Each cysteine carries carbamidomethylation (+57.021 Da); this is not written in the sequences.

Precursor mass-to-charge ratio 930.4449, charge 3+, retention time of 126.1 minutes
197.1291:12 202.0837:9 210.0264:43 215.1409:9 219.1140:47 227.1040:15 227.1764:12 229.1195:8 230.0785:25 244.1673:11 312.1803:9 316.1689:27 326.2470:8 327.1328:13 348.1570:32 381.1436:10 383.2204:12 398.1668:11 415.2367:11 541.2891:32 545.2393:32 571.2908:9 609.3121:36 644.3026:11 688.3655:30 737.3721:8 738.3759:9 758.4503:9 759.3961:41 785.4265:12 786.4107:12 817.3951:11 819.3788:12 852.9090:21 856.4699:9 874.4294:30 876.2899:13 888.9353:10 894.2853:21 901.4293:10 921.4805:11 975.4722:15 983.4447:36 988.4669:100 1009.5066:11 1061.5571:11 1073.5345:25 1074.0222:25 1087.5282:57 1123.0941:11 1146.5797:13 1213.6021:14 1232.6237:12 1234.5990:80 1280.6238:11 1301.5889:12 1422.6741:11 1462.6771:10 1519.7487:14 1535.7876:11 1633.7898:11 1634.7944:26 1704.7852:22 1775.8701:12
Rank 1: NDPAFVEQLAANGDIFVNDAFSAAHR
Chance of being right: 99%
Could also be: none
Chemical formula: C123H181N35O40
Share of listed intensity explained: 58%
Bonds covered: 19 of 25
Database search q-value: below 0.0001
Ions assigned: 202.0837 a2 | 219.1140 y4-NH3++ | 229.1195 internal-VE | 230.0785 b2 | 312.1803 y2 | 316.1689 internal-PAF | 327.1328 b3 | 381.1436 b4-NH3 | 383.2204 y3 | 398.1668 b4 | 415.2367 internal-PAFV | 541.2891 y5 | 545.2393 b5 | 644.3026 b6 | 688.3655 y6 | 759.3961 y7 | 817.3951 y15++ | 852.9090 y16++ | 874.4294 y8 | 901.4293 b8 | 988.4669 y9 | 1073.5345 y20++ | 1087.5282 y10 | 1234.5990 y11 | 1280.6238 y24++ | 1519.7487 y14 | 1633.7898 y15 | 1704.7852 y16 | 1775.8701 y17

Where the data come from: Cleavage enzyme: trypsin. Spectrometer: Q Exactive.